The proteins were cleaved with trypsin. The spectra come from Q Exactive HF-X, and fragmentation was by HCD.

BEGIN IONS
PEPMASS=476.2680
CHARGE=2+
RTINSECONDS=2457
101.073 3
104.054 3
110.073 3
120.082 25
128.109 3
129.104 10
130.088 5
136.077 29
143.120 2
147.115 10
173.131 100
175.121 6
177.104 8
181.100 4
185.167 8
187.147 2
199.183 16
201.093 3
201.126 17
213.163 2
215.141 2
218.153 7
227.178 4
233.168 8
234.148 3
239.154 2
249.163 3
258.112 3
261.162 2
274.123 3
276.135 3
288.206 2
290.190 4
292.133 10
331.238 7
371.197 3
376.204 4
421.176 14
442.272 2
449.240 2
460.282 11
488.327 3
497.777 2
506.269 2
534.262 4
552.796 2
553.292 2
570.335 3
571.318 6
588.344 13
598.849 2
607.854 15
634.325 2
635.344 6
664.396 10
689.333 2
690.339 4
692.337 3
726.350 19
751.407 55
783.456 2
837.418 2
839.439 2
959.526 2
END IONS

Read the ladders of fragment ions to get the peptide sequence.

Given a precursor m/z of 476.2680 and a charge of 2+, the neutral mass equals 950.521 Da.

From a start of water plus a proton (19.018), the y ions read from the C-terminal end:
y1 147.115: +128.097 = K
y2 218.153: +71.038 = A
y3 331.238: +113.085 = L/I
y4 460.282: +129.044 = E
y5 588.344: +128.062 = Q
y6 751.407: +163.063 = Y
Spacing between the final y ion and MH+: 200.12 = a gap that may be L/I + S, or T + V (this step gives no order)

So far the sequence reads <gap 200.12>YQELAK, with masses in place of the unread parts. Leu and Ile weigh the same, so both are written L.

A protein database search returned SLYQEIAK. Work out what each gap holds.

- SL: calculated 200.116, observed 200.12
Total: 950.507 Da calculated, 950.521 Da from the precursor.

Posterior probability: 0.99
Assignments: 147.12 [y1 +K] | 218.15 [y2 +A] | 331.24 [y3 +I] | 460.28 [y4 +E] | 588.34 [y5 +Q] | 751.41 [y6 +Y] | 376.20 [y6++] | 201.13 [b2 +SL] | 129.10 [y1-H2O] | 130.09 [y1-NH3] | 442.27 [y4-H2O] | 570.34 [y5-H2O] | 571.32 [y5-NH3] | 173.13 [a2] | 258.11 [internal-QE] | 292.13 [internal-YQ] | 371.20 [internal-QEI] | 421.18 [internal-YQE] | 534.26 [internal-LYQE] | 101.07 [immonium Q] | 136.08 [immonium Y]